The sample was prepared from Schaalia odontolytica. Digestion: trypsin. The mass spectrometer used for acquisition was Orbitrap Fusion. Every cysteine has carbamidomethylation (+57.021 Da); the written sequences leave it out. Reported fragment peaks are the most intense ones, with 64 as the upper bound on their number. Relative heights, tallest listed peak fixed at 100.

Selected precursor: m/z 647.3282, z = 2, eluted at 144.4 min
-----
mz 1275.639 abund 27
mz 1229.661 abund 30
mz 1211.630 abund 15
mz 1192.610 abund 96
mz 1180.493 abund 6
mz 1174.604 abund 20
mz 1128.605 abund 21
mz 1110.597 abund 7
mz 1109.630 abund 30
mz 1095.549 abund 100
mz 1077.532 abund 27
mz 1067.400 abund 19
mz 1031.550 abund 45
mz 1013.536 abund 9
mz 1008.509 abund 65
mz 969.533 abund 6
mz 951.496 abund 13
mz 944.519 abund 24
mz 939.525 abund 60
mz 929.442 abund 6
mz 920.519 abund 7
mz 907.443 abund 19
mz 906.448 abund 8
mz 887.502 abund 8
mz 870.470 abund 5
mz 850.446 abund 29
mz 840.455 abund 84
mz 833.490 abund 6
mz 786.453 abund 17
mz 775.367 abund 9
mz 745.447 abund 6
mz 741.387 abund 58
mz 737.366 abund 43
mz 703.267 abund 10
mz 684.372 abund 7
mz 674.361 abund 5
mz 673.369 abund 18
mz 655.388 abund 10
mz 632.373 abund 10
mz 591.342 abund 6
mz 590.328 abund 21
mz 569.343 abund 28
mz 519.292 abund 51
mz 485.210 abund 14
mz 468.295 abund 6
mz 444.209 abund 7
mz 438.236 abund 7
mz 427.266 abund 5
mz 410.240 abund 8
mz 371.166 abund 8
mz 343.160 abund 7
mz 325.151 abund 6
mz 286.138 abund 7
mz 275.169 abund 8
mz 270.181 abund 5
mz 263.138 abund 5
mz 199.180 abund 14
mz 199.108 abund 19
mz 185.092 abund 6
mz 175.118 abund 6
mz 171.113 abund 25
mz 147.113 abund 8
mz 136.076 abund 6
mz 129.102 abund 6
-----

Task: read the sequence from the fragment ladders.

For precursor m/z 647.3282 and charge 2+: neutral mass 1292.642 Da.

The y series is read from the C-terminus and starts from water plus a proton (19.018):
y1 147.113: +128.095 = K
y(n) 275.169: +128.056 = a gap (could be Q, or A + G, in either order)
y(n) 519.292: +244.123 = a gap (could be F + P, or L/I + M, in either order)
y(n) 590.328: +71.036 = A
y(n) 737.366: +147.038 = M(+15.99)
y(n) 850.446: +113.080 = L/I
y(n) 951.496: +101.050 = T
y(n) 1008.509: +57.013 = G
y(n) 1095.549: +87.040 = S
y(n) 1192.610: +97.061 = P
Delta mass, final y ion to intact peptide (MH+): 101.04 = T

For the b series, read from the N-terminus and start from a proton (1.007):
b2 199.108: +198.101 = a gap (could be P + T, in either order)
b3 286.138: +87.030 = S
b4 343.160: +57.022 = G
b5 444.209: +101.049 = T
b(n) 775.367: +331.158 = an unresolved gap

Together the steps give TPSGTLM(+15.99)A<244.123><128.056>K, with each open stretch written as its mass. I and L are not distinguished.

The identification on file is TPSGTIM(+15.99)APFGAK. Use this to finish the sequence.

Gap 244.123 -> PF (244.121)
Gap 128.056 -> GA (128.059)
Peptide mass: 1292.643 Da (calculated).

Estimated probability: 99%
Peaks accounted for: y11 = 1095.55, y12 = 1192.61, y10 = 1008.51, y5 = 519.29, y11-CH4SO = 1031.55, y7 = 737.37, y8 = 850.45, y11-H2O = 1077.53, a2 = 171.11, y10-CH4SO = 944.52, y12-CH4SO = 1128.61, y6 = 590.33, y12-H2O = 1174.60, b2 = 199.11, y7-CH4SO = 673.37, y8-CH4SO = 786.45, y9 = 951.50, b8 = 775.37, y9-CH4SO = 887.50, y1 = 147.11, y3 = 275.17, b3 = 286.14, b5 = 444.21, b4 = 343.16, b4-H2O = 325.15, y1-H2O = 129.10, internal PS = 185.09